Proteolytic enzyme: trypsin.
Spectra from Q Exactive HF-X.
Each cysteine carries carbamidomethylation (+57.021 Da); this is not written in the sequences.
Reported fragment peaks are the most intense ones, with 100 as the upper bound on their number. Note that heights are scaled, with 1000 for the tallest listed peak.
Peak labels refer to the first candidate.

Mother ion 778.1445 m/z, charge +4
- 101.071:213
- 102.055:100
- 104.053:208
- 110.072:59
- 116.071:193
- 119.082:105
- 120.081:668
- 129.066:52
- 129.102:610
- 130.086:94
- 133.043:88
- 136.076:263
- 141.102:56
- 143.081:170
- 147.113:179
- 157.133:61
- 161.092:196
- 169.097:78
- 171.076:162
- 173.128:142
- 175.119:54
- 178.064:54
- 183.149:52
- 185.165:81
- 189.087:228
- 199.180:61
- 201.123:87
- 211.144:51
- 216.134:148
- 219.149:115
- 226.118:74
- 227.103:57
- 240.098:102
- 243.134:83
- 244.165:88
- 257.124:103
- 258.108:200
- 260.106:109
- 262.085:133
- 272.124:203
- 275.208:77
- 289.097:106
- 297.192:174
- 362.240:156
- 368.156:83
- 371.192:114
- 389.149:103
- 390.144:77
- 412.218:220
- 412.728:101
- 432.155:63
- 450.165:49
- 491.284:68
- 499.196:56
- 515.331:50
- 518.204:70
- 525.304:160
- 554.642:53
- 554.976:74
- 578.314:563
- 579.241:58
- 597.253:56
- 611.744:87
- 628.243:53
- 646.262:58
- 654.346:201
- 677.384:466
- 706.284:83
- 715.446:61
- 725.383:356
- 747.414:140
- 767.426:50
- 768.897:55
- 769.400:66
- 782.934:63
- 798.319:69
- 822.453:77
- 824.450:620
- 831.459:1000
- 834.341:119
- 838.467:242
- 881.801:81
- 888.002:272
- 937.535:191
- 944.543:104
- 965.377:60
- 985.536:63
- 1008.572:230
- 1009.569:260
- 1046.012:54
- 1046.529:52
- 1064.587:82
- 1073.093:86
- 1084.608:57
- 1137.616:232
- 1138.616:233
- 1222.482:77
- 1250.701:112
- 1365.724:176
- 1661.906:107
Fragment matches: [(147.11, "y1 +K"), (275.21, "y2 +K"), (362.24, "y3 +S"), (491.28, "y4 +E"), (578.31, "y5 +S"), (677.38, "y6 +V"), (824.45, "y7 +F"), (412.73, "y7^2"), (937.54, "y8 +L"), (1008.57, "y9 +A"), (1137.62, "y10 +E"), (1250.70, "y11 +I"), (1365.72, "y12 +D"), (747.41, "y13^2 +K"), (782.93, "y14^2 +A"), (1661.91, "y15 +P"), (831.46, "y15^2"), (554.64, "y15^3"), (888.00, "y16^2 +L"), (944.54, "y17^2 +L"), (1073.09, "y19^2 +QE"), (1138.62, "y20^2 +M"), (189.09, "b2 +ST"), (450.17, "b4 +TC"), (706.28, "b6 +QQ"), (834.34, "b7 +Q"), (965.38, "b8 +M"), (1222.48, "b10 +QE"), (129.10, "y1-H2O"), (130.09, "y1-NH3"), (822.45, "y15-H2O^2"), (1064.59, "y19-NH3^2"), (171.08, "b2-H2O"), (272.12, "b3-H2O"), (432.16, "b4-H2O"), (161.09, "a2"), (141.10, "int PA-CO"), (169.10, "int PA"), (183.15, "int LP-CO"), (211.14, "int LP"), (216.13, "int SK"), (240.10, "int QE-H2O"), (243.13, "int EL"), (257.12, "int QQ"), (258.11, "int QE"), (260.11, "int QM"), (262.09, "int TC"), (289.10, "int CQ"), (297.19, "int PAK"), (371.19, "int QEL"), (389.15, "int MQE"), (390.14, "int TCQ"), (412.22, "int PAKD"), (518.20, "int TCQQ"), (525.30, "int PAKDI"), (654.35, "int PAKDIE"), (101.07, "Q immonium"), (102.06, "E immonium"), (104.05, "M immonium"), (120.08, "F immonium"), (133.04, "C(cam) immonium"), (554.98, "y15^3 M+1"), (1009.57, "y9 M+1")]
Interpretation: STTCQQQMQELLPAKDIEALFVSESKK
How sure: almost certain
Close rivals: none found
Elemental formula: C133H221N35O46S2 | Error: +0.6 ppm | Explained intensity: 77% | Precursor neutral mass: 3108.549 Da